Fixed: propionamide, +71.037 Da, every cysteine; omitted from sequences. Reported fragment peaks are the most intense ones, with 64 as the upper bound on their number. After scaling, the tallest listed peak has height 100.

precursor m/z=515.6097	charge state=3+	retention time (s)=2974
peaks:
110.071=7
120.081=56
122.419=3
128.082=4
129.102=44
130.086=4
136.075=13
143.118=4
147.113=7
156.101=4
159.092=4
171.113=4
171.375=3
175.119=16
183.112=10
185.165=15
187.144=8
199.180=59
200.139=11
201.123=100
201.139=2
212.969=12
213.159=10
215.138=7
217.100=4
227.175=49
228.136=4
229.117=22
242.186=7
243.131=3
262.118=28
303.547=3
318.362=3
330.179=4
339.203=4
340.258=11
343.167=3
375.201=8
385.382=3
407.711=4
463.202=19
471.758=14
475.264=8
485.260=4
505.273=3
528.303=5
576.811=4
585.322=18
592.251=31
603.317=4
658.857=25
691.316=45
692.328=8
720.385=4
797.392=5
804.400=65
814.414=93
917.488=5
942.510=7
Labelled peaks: 175.119 y1 +R | 475.264 y4 +SNV | 814.414 y7 +PNQ | 407.711 y7²⁺ | 528.303 y9²⁺ +LK | 585.322 y10²⁺ +N | 658.857 y11²⁺ +F | 229.117 b2 +DL | 603.317 b5 +FNL | 942.510 b8 +KPN | 471.758 b8²⁺ | 797.392 y7-NH3 | 576.811 y10-NH3²⁺ | 201.123 a2 | 200.139 int. NL-CO | 228.136 int. NL | 242.186 int. LK | 262.118 int. FN | 375.201 int. LFN | 120.081 imm F
Putative IDs:
* DLFNLKPNQSNVR - 99%
Calculated mass: 1543.8107 Da | Intensity explained: 47% | Backbone bonds with an ion: 8 of 12 | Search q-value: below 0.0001 | Protein's organism: Bos taurus

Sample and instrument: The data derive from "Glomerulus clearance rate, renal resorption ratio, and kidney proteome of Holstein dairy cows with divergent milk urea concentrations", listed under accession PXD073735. The biological material was derived from Bos taurus. Digestion protease: trypsin. MS/MS acquired on Q Exactive HF.